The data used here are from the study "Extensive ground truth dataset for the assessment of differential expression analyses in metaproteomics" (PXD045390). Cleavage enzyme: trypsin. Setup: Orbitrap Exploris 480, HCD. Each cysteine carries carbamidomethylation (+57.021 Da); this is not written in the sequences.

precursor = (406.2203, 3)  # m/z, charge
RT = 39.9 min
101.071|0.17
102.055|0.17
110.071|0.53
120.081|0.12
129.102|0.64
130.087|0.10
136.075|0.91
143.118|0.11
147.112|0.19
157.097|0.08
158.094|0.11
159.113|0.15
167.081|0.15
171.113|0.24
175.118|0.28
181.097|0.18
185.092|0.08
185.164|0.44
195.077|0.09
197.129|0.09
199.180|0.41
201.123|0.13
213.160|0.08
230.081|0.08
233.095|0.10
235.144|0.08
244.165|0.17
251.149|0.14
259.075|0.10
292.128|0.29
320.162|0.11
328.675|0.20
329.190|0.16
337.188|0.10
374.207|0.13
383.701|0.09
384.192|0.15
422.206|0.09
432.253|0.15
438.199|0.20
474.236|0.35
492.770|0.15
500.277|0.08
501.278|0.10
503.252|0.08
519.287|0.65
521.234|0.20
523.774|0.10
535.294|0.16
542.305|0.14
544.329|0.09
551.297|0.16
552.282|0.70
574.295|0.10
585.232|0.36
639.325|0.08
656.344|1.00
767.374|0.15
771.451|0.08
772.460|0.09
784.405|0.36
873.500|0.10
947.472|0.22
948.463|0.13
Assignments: y1+ at 175.118; y4+ at 432.253; y5+ at 519.287; y6+ at 656.344; y6++ at 328.675; y7+ at 784.405; y8+ at 947.472; y8++ at 474.236; y9++ at 523.774; y10++ at 552.282; b2+ at 171.113; y1-NH3+ at 158.094; y5-H2O+ at 501.278; y6-NH3+ at 639.325; y6-NH3++ at 320.162; y7-H2O++ at 383.701; b7-H2O+ at 767.374; b7-H2O++ at 384.192; a2+ at 143.118; internal GV-CO at 129.102; internal GV at 157.097; internal YQ at 292.128; immonium Q at 101.071; immonium H at 110.071; immonium Y at 136.075
Matches: {"IGVYQHSSVAR": 0.99}
Monoisotopic mass: 1215.6360 Da
Intensity explained: 58%
Backbone bonds with an ion: 8 of 10
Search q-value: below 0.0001